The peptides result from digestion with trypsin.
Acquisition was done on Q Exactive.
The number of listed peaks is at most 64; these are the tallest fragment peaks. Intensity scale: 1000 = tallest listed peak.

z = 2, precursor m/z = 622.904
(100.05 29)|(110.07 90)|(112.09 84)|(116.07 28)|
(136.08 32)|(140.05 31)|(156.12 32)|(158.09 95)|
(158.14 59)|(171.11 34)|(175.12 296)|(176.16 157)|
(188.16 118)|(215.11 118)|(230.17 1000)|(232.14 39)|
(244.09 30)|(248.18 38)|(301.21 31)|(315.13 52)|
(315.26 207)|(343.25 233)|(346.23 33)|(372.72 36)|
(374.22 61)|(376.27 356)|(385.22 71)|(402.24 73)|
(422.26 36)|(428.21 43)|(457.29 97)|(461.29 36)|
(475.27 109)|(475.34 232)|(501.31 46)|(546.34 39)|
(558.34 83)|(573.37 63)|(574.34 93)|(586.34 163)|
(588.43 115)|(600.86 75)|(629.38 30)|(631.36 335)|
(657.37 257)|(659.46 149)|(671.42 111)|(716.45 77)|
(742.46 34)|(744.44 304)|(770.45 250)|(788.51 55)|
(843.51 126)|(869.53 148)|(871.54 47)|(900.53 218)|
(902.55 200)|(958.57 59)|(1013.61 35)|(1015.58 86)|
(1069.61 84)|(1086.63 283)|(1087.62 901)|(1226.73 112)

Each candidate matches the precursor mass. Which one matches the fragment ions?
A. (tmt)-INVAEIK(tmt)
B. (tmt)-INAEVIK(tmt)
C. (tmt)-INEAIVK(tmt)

The answer is C.

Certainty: 0.98
Interpreted peaks: whole tag at 230.17, NEA internal at 315.13, a1 at 315.26, b1 at 343.25, y1 at 376.27, NEAI internal at 428.21, b2 at 457.29, y2 at 475.34, a3 at 558.34, b3 at 586.34, y3 at 588.43, a4 at 629.38, b4 at 657.37, y4 at 659.46, a5 at 742.46, b5 at 770.45, y5 at 788.51, b6 at 869.53, y6 at 902.55